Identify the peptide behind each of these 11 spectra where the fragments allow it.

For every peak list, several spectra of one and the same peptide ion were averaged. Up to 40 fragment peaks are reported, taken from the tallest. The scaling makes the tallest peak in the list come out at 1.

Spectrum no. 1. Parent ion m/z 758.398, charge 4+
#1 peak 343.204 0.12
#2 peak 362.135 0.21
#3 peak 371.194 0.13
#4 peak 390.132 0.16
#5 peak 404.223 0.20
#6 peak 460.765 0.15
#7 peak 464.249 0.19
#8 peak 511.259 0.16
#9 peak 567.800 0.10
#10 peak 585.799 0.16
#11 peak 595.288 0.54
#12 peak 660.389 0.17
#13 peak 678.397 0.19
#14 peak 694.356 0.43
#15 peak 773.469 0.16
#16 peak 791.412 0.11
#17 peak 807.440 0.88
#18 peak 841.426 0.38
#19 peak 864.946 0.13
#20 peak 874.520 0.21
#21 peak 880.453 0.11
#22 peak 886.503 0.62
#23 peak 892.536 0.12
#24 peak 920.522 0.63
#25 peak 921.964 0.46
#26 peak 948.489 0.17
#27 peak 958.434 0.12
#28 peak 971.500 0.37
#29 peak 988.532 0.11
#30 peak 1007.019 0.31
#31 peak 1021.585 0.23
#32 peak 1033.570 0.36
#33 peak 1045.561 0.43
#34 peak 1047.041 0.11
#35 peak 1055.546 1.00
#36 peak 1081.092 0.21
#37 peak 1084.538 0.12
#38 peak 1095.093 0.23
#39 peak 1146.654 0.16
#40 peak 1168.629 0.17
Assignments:
404.223 → b7²⁺
460.765 → b8²⁺
464.249 → y4
595.288 → y5
660.389 → b6-H2O
678.397 → b6
694.356 → y6
791.412 → y13²⁺
807.440 → b7
841.426 → y7
864.946 → y14²⁺
892.536 → a8
920.522 → b8
1047.041 → y18-H2O²⁺
Leading candidate: PIRVPDELPAVN(deam)FLREENVFVMTTSR (confidence 55%) / PIRVPDELPAVNFLREEN(deam)VFVMTTSR (confidence 35%)
Too few site-determining ions to place the modification firmly.
Species: Escherichia coli

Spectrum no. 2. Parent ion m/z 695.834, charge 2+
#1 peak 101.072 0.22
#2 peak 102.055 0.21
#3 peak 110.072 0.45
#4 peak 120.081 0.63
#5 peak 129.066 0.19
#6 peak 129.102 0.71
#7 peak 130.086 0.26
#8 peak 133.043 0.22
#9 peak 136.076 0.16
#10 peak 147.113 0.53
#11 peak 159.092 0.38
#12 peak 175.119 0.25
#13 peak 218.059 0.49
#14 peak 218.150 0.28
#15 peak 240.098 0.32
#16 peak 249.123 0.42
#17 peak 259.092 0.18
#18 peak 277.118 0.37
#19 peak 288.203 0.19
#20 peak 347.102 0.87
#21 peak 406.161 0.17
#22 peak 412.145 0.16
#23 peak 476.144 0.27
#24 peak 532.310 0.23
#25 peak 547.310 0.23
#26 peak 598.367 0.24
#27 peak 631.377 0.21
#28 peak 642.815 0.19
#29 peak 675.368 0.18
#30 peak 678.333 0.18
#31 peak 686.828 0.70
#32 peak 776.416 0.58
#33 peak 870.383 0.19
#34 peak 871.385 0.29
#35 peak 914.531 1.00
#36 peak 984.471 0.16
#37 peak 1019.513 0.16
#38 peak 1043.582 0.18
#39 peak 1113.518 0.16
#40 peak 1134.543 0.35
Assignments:
101.072 → a1
102.055 → Imm-E
129.102 → y1-H2O
130.086 → y1-NH3
147.113 → y1
159.092 → Imm-W
218.150 → y2
240.098 → b2-NH3
412.145 → b4-NH3
547.310 → y5
675.368 → y6
686.828 → parent-H2O²⁺
776.416 → y7
1019.513 → y9
1134.543 → y10
Leading candidate: QQN(deam)GWTQSELAK (confidence 99%)
Explained intensity: 40% | Cleavages seen: 7 of 11 | Species: Escherichia coli | Stretches of unproven order: G4-W5, S8-L10

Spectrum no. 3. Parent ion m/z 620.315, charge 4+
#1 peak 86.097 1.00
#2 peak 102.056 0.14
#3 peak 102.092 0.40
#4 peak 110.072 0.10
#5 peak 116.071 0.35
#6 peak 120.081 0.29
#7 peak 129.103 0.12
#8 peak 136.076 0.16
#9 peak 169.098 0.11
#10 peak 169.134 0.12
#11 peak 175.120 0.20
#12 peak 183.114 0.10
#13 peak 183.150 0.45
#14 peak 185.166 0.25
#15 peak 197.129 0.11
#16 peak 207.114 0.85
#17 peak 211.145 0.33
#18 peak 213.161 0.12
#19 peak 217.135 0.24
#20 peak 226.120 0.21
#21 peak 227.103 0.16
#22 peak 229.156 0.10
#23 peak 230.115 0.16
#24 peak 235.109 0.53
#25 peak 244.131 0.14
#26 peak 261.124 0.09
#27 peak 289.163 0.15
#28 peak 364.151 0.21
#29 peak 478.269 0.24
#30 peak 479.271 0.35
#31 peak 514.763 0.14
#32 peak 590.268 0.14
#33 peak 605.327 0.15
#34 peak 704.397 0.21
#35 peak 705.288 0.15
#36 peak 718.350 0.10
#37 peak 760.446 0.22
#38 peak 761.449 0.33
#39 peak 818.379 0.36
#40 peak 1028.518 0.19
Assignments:
86.097 → Imm-L/I
110.072 → Imm-H
120.081 → Imm-F
175.120 → y1
183.114 → a2
244.131 → y4-NH3²⁺
605.327 → y5
704.397 → y6
Leading candidate: Q(pyro)VSDGVAHIHASFNNTIVTITDR (confidence 60%)

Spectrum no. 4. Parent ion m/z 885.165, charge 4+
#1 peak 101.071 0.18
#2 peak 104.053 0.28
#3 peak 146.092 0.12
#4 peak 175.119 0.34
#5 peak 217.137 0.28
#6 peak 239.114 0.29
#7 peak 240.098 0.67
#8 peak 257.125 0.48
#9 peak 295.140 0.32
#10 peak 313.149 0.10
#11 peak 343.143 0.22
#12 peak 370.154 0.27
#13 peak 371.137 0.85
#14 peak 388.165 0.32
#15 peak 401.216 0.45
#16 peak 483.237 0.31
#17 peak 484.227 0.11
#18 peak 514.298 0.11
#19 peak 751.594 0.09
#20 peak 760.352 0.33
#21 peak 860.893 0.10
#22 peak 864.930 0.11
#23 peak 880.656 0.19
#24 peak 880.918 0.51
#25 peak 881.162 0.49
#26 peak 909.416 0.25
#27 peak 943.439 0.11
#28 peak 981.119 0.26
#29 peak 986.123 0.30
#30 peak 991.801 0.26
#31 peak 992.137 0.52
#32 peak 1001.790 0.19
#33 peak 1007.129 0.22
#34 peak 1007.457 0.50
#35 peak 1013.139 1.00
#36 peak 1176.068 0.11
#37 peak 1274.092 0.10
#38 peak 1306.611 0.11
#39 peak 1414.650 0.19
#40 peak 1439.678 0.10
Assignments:
101.071 → a1
104.053 → Imm-M
175.119 → y1
239.114 → b2-H2O
240.098 → b2-NH3
257.125 → b2
295.140 → internal PNT-H2O
313.149 → internal PNT
370.154 → b3-H2O
371.137 → b3-NH3
388.165 → b3
401.216 → y3
483.237 → b4-H2O
484.227 → b4-NH3
514.298 → y4
880.656 → parent-H2O⁴⁺
880.918 → parent-NH3⁴⁺
881.162 → parent-NH3⁴⁺ iso1
909.416 → b8-H2O
1013.139 → y27³⁺
1306.611 → b24²⁺
Leading candidate: QQMLPNTNGGMLNSNRNPDSSLNQQHM(ox)LPER (confidence 35%) / QQMLPNTNGGM(ox)LNSNRNPDSSLNQQHMLPER (confidence 25%)
Too few site-determining ions to place the modification firmly.

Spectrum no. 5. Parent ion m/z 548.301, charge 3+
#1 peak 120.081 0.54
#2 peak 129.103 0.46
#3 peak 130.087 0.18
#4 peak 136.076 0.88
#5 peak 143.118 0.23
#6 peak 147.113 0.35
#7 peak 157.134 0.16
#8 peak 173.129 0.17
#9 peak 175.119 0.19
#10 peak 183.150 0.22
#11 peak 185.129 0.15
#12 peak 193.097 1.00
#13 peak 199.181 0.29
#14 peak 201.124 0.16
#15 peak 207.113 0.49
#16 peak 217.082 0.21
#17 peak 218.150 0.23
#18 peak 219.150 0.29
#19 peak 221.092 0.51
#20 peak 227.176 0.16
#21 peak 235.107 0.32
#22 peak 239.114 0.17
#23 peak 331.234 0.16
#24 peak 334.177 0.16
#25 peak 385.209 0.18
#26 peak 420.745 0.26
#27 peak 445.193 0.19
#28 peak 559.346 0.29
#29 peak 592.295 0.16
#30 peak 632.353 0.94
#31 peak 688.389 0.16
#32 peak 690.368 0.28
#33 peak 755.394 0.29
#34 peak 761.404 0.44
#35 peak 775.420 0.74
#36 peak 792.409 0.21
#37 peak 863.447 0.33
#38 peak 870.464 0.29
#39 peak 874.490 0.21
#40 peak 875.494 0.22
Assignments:
129.103 → y1-H2O
130.087 → y1-NH3
147.113 → y1
183.150 → a2
201.124 → y2-NH3
218.150 → y2
331.234 → y3
445.193 → internal SELD
559.346 → y5
688.389 → y6
755.394 → b7
775.420 → y7
Leading candidate: PLKEETGISELDIAK (confidence 99%)
Explained intensity: 27% | Cleavages seen: 7 of 14 | Species: Escherichia coli | Stretches of unproven order: P1-G7, L11-D12

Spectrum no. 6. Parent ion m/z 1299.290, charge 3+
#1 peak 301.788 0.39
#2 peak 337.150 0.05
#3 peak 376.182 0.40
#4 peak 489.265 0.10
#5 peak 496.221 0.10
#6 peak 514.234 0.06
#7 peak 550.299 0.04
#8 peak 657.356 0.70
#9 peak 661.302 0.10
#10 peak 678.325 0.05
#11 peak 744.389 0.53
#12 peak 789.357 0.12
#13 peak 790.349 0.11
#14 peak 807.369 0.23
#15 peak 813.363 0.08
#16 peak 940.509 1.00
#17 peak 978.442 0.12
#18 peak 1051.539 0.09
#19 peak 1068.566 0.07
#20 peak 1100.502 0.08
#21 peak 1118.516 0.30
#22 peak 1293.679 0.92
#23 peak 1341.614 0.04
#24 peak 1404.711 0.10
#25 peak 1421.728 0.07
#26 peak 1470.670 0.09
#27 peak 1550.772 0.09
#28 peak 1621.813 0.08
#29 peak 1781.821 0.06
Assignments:
376.182 → y3
489.265 → y4
514.234 → b5-NH3
550.299 → internal PQQPV
657.356 → y6
661.302 → b6-NH3
678.325 → b6
744.389 → y7
789.357 → b7-H2O
790.349 → b7-NH3
807.369 → b7
940.509 → y9
1051.539 → y10-NH3
1068.566 → y10
1100.502 → b10-H2O
1118.516 → b10
1293.679 → y12
1404.711 → y13-NH3
1421.728 → y13
1550.772 → y14
1621.813 → y15
Leading candidate: QMASLFEPDVP(ox)EVVSGEDVTQAEQPQQPVSPAINDK (confidence 90%)
Explained intensity: 85% | Cleavages seen: 13 of 35 | Species: Escherichia coli | Stretches of unproven order: Q1-F6, P8-V10, P11-Q21, P25-Q26, P28-V29, P31-A32, N34-K36

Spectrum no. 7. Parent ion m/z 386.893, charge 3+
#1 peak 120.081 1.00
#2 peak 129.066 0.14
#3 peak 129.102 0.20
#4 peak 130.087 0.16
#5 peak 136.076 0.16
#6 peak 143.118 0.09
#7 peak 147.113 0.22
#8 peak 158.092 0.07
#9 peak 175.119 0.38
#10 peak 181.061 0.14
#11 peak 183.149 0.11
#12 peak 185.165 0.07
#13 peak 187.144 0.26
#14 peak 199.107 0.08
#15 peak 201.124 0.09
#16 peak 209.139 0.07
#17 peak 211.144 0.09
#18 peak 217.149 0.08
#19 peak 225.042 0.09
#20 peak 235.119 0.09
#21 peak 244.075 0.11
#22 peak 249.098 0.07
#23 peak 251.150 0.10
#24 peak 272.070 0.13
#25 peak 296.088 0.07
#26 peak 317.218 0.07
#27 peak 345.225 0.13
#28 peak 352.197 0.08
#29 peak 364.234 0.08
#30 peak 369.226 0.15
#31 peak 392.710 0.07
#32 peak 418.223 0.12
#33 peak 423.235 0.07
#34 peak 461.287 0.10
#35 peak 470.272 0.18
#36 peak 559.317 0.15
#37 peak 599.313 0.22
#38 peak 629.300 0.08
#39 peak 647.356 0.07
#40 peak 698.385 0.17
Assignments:
158.092 → y1-NH3
175.119 → y1
183.149 → a2
211.144 → b2
352.197 → y3-NH3
364.234 → internal LLH
369.226 → y3
418.223 → y7²⁺
461.287 → b4
470.272 → y4
599.313 → y5
698.385 → y6
Leading candidate: PLLHVETPPR (confidence 99%)
Explained intensity: 30% | Cleavages seen: 7 of 9 | Species: Escherichia coli | Stretches of unproven order: P1-L2

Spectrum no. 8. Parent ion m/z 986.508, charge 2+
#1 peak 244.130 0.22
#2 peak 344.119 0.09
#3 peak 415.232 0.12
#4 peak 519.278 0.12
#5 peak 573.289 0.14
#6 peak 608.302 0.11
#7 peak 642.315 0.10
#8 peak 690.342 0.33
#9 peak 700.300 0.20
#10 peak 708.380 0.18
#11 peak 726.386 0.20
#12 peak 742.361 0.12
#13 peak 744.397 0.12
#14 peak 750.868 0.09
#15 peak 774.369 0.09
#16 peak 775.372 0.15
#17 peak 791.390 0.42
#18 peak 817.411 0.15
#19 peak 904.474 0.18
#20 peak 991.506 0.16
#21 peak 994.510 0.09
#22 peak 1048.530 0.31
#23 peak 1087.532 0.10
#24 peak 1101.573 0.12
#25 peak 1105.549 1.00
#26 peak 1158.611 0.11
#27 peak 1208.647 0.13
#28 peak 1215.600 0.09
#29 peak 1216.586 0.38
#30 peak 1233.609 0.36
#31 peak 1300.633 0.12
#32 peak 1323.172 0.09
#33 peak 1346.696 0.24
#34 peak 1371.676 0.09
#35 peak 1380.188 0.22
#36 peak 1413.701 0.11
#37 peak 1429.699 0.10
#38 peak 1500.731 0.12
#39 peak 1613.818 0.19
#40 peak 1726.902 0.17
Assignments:
519.278 → y5
642.315 → b6
690.342 → y7
774.369 → y8-NH3
791.390 → y8
904.474 → y9
Leading candidate: REGDALLQGGALTGNGSVEK (confidence 90%)
Explained intensity: 17% | Cleavages seen: 5 of 19 | Stretches of unproven order: R1-L6, L7-A11, G14-N15, G16-K20

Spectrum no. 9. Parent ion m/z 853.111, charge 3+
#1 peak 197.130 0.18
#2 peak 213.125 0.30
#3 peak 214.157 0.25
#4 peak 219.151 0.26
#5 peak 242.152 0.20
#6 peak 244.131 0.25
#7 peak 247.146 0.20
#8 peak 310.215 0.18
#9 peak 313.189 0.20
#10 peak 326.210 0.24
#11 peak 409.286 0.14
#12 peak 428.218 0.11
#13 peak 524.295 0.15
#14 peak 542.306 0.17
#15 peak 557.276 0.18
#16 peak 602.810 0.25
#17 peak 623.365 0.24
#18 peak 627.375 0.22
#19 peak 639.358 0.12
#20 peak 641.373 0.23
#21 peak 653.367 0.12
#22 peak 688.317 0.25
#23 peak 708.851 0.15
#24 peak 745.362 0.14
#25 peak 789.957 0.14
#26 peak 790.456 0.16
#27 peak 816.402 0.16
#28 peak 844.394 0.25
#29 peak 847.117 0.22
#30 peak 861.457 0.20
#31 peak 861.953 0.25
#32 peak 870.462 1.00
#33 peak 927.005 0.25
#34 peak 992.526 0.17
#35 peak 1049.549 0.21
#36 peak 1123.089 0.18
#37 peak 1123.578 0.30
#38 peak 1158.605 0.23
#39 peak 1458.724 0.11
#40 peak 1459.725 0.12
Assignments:
214.157 → a2
242.152 → b2
244.131 → internal GSV
313.189 → b3
557.276 → b5-NH3
602.810 → y10²⁺
688.317 → b6-NH3
708.851 → y12²⁺
847.117 → parent-H2O³⁺
861.457 → y15-H2O²⁺
861.953 → y15-NH3²⁺
870.462 → y15²⁺
927.005 → y16²⁺
992.526 → y17²⁺
1049.549 → b19²⁺
1123.089 → y19²⁺
1123.578 → y19²⁺ iso1
1158.605 → y20²⁺
Leading candidate: QLAFNMLPLLPDSEGSVREERR (confidence 90%)
Explained intensity: 54% | Cleavages seen: 8 of 21 | Species: Escherichia coli | Stretches of unproven order: Q1-L2, F4-N5, P8-L10, P11-D12, S13-E19, E20-R22

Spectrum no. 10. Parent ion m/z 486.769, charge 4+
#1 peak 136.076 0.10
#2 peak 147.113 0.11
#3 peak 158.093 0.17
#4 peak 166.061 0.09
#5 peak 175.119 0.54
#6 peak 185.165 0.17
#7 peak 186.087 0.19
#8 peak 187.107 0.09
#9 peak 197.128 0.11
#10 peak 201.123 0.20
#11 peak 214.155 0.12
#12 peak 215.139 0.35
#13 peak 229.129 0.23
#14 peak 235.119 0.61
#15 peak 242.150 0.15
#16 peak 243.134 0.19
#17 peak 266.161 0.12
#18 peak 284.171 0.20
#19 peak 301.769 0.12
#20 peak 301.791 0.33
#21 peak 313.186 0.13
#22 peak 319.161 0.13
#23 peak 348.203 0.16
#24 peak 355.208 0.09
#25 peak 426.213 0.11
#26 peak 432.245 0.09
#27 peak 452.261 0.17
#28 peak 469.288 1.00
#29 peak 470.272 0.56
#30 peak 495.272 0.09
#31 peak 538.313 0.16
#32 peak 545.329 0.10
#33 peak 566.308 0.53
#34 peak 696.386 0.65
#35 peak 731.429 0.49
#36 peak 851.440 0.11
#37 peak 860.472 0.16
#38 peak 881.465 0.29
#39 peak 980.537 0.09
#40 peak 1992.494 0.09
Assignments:
147.113 → y1
235.119 → b2
242.150 → internal AIG
266.161 → y2-H2O
284.171 → y2
348.203 → b3
355.208 → y3
495.272 → b4
538.313 → a5
566.308 → b5
696.386 → y6
851.440 → b8
881.465 → y8
980.537 → y9
Leading candidate: PHIFAIGDIVGQPMLAHK (confidence 99%)
Explained intensity: 36% | Cleavages seen: 11 of 17 | Species: Escherichia coli | Stretches of unproven order: P1-H2, I6-D8, G11-Q12, P13-L15

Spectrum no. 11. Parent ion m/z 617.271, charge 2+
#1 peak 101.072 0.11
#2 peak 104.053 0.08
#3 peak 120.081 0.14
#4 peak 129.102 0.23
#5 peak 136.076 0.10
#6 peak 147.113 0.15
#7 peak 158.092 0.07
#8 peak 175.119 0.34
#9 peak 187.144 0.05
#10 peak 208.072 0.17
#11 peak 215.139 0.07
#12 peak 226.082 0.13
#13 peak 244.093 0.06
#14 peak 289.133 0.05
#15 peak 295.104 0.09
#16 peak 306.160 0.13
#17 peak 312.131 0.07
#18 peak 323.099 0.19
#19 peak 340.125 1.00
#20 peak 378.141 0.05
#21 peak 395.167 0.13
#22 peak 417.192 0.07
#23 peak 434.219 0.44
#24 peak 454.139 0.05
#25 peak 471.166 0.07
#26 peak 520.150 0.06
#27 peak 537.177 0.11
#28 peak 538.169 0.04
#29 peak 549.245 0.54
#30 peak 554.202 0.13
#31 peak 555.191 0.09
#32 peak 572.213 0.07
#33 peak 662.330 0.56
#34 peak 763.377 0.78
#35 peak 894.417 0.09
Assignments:
101.072 → Imm-Q
104.053 → Imm-M
158.092 → y1-NH3
175.119 → y1
187.144 → internal TL-CO
208.072 → b2-H2O
215.139 → internal TL
226.082 → b2
244.093 → internal DQ
289.133 → y2-NH3
306.160 → y2
312.131 → a3
323.099 → b3-NH3
340.125 → b3
417.192 → y3-NH3
434.219 → y3
454.139 → b4-NH3
471.166 → b4
549.245 → y4
554.202 → b5-H2O
555.191 → b5-NH3
572.213 → b5
662.330 → y5
763.377 → y6
894.417 → y7
Leading candidate: Q(pyro)NNMTLDQMR (confidence 99%)
Explained intensity: 83% | Cleavages seen: 8 of 9 | Species: Escherichia coli | Stretches of unproven order: Q1-N2

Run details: The biological material was derived from Escherichia coli. The technique used to fragment the peptides was HCD.